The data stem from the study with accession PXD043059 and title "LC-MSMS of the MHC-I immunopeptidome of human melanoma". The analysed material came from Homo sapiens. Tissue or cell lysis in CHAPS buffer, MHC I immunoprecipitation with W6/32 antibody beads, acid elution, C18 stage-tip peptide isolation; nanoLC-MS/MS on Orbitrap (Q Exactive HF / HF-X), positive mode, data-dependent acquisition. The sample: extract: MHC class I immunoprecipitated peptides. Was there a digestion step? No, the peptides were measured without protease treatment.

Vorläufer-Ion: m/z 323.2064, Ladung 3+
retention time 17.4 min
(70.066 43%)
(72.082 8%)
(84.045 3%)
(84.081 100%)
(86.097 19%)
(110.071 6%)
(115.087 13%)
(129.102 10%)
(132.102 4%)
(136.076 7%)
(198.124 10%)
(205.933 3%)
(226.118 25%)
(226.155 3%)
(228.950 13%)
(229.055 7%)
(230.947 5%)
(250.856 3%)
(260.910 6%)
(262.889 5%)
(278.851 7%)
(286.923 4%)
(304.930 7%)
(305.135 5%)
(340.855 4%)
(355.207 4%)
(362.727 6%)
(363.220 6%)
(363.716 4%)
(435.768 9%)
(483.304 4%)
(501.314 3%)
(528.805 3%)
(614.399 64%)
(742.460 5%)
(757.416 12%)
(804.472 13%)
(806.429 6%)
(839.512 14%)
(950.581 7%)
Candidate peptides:
1) KPQPTRKL	0.98
Theoretical neutral mass: 966.5974 Da; Precursor mass error: -0.1 ppm; Intensity explained: 57%; Backbone bonds with an ion: 4 of 7; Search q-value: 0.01; From protein: La-related protein 1 (LARP1, Q6PKG0); Position in protein: 193-200; Residues whose order the peaks leave open: P4-K7
Assignments:
  132.102 y1
  614.399 y5
  742.460 y6
  839.512 y7
  226.155 b2
  362.727 y6-H2O^2+
  363.220 y6-NH3^2+
  355.207 int. PTR
  483.304 int. PTRK
  70.066 imm. P
  84.045 imm. Q-NH3
  84.081 imm. K-NH3
  86.097 imm. L/I